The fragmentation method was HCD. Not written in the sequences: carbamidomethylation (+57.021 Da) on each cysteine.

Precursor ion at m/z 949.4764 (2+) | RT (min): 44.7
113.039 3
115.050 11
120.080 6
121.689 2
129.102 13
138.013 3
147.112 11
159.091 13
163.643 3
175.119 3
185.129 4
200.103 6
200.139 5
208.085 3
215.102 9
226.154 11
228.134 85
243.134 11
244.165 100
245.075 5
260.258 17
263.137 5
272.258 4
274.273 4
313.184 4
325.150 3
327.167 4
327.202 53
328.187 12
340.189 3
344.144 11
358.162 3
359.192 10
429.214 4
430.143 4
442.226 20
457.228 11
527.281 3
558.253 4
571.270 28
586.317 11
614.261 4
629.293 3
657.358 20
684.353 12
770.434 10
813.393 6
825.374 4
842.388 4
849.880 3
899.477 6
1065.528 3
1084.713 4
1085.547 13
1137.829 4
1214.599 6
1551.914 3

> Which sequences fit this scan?
[+43.0058]-ALVDELEWEIAQVDPK (99%)

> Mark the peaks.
{"244.165": "y_2", "228.134": "b_2", "327.202": "b_3", "571.270": "b_5", "442.226": "b_4", "657.358": "y_6", "129.102": "y_1-18", "159.091": "Imm-W", "684.353": "b_6", "328.187": "internal LVD", "147.112": "y_1", "243.134": "internal EL", "115.050": "b_1", "586.317": "y_5", "344.144": "internal VDE", "457.228": "internal LVDE", "226.154": "y_2-18", "770.434": "y_7", "359.192": "y_3", "215.102": "internal VD", "200.103": "internal AQ", "1214.599": "y_10", "899.477": "y_8", "813.393": "b_7", "245.075": "internal DE", "200.139": "a_2", "558.253": "internal ELEW", "313.184": "internal IAQ", "429.214": "internal LEW", "185.129": "internal IA", "358.162": "internal DEL"}

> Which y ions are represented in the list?
y1, y2, y3, y5, y6, y7, y8 and y10.

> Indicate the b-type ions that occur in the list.
b1, b2, b3, b4, b5, b6 and b7.

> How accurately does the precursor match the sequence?
That is an error of -4.6 ppm, since the calculated m/z is 949.4807.